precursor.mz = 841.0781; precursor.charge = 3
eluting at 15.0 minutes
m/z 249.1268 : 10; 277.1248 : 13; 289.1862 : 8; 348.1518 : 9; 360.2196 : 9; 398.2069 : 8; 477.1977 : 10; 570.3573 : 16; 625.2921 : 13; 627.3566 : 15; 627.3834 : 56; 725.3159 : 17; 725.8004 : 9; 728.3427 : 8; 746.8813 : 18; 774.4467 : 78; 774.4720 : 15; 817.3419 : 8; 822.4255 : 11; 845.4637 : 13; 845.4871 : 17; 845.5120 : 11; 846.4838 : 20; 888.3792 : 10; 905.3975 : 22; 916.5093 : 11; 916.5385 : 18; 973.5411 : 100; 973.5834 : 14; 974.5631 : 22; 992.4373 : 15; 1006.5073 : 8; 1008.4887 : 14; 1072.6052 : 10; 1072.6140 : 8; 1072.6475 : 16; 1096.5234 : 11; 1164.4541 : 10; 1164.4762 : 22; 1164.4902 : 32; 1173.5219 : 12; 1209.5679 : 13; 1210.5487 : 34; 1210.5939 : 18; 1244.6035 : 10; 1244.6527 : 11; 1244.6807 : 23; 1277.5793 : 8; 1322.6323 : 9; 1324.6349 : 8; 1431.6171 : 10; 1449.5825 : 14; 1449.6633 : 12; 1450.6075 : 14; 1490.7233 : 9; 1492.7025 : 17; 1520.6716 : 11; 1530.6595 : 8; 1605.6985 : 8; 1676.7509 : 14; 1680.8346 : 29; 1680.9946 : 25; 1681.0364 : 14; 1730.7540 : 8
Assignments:
mz,ion
289.19,y3
360.22,y4
570.36,y6
627.38,y7
774.45,y8
845.49,y9
916.54,y10
973.54,y11
1072.61,y12
1244.65,y14
348.15,b3
477.20,b4
905.40,b8
992.44,b9
1164.48,b11
1277.58,b12
725.32,b14^2
1605.70,b16
1676.75,b17
817.34,b7-NH3
888.38,b8-NH3
1431.62,b14-H2O
1530.66,b15-H2O
1730.75,b18-NH3
249.13,a2
Assignment: FEAEKDNASGDIGDVGAAFGPIAAAK
Confidence in the match: 0.99
Formula: C110H169N29O39 | Calculated mass: 2520.2132 Da | Mass error: -0.3 ppm | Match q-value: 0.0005 | Protein: ABC transporter substrate-binding protein (BW686_21255, A0A244ELT5) | Protein positions: 81-106 | Neutral mass: 2520.212 Da | Order not fixed by the main ion series: F1-A3, K5-A8, G10-D11, G13-D14, P21-I22, A24-K26

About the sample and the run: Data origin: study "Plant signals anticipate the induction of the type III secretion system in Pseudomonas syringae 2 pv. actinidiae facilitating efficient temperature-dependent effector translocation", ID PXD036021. The sample derives from Pseudomonas syringae. Recorded for this sample: material: culture supernatant (secretome); medium: hrp-inducing minimal medium (HIM). Enzyme: trypsin. MS instrument: TripleTOF 5600.